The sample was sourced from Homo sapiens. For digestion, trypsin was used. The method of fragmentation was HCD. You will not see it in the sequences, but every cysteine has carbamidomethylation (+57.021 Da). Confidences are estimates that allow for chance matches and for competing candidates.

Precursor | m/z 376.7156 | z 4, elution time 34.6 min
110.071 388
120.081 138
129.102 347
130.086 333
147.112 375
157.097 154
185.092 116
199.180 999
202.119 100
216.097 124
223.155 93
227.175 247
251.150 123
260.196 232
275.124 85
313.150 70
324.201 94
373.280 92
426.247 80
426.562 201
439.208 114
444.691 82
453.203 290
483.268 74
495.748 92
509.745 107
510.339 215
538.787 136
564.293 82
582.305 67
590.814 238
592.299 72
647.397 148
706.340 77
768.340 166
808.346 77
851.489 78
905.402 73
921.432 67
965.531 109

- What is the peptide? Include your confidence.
  LLPSQNGFHHILK, probability 99%

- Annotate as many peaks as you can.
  {"199.180": "a_2", "110.071": "immonium H", "147.112": "y_1", "129.102": "y_1-H2O", "130.086": "y_1-NH3", "227.175": "b_2", "590.814": "y_10²⁺", "260.196": "y_2", "510.339": "y_4", "426.562": "y_11³⁺", "157.097": "int(PS-CO)", "647.397": "y_5", "120.081": "immonium F", "538.787": "y_9-NH3²⁺", "216.097": "int(SQ)", "251.150": "int(HI)", "185.092": "int(PS)", "965.531": "y_8", "324.201": "y_5²⁺", "223.155": "int(HI-CO)", "373.280": "y_3", "275.124": "int(HH)", "426.247": "y_7²⁺", "851.489": "y_7", "483.268": "y_8²⁺", "313.150": "int(PSQ)", "582.305": "y_10-NH3²⁺"}

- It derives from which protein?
  Natural killer cell receptor 2B4 (CD244, Q9BZW8), residues 56 to 68.

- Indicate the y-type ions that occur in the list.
  y1, y2, y3, y4, y5, y7, y8, y10 and y11.